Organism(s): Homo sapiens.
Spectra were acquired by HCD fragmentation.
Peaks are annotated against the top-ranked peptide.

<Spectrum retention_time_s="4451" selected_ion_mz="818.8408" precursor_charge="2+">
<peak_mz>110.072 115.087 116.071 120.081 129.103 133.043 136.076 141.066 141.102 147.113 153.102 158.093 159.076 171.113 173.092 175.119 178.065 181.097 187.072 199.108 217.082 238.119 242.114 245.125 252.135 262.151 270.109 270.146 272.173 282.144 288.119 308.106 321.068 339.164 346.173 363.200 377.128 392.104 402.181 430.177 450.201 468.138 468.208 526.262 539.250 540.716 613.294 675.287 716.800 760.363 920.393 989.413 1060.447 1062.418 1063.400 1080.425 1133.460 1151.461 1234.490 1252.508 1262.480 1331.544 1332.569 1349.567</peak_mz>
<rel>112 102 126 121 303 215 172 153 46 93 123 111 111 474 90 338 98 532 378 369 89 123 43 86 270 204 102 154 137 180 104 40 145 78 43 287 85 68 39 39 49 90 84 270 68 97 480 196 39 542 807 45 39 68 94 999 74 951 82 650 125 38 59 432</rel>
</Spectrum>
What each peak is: {"y1+ +R": 175.119, "y2+ +S": 262.151, "y3+ +T": 363.200, "y4+ +Y": 526.262, "y5+ +S": 613.294, "y6+ +F": 760.363, "y7+ +C(+57.02)": 920.393, "y8+ +C(+57.02)": 1080.425, "y8++": 540.716, "y9+ +A": 1151.461, "y10+ +T": 1252.508, "y11+ +P": 1349.567, "y11++": 675.287, "b2+ +AD": 187.072, "b3+ +T": 288.119, "y1-NH3+": 158.093, "y2-NH3+": 245.125, "y3-NH3+": 346.173, "y8-H2O+": 1062.418, "y8-NH3+": 1063.400, "y9-H2O+": 1133.460, "y10-H2O+": 1234.490, "y11-H2O+": 1331.544, "y12-H2O++": 716.800, "b3-H2O+": 270.109, "b5-H2O+": 468.208, "b6-H2O+": 539.250, "a2+": 159.076, "internal-TP-CO": 171.113, "internal-TA": 173.092, "internal-TP-H2O": 181.097, "internal-TP": 199.108, "internal-DT": 217.082, "internal-PTA-H2O": 252.135, "internal-PTA": 270.146, "internal-C(+57.02)F": 308.106, "internal-C(+57.02)C(+57.02)": 321.068, "internal-AC(+57.02)C(+57.02)": 392.104, "internal-PTAC(+57.02)": 430.177, "internal-C(+57.02)C(+57.02)F": 468.138, "imm F": 120.081, "imm C(cam)": 133.043, "imm Y": 136.076}
Putative peptide: ADTPTAC(+57.02)C(+57.02)FSYTSR
Assignment confidence: 0.99
Chemical formula: C67H101N19O25S2; Monoisotopic mass: 1635.6657 Da; Matched intensity: 83%; Bond coverage: 12 of 13; Precursor neutral mass: 1635.667 Da; Order not fixed by the main ion series: A1-D2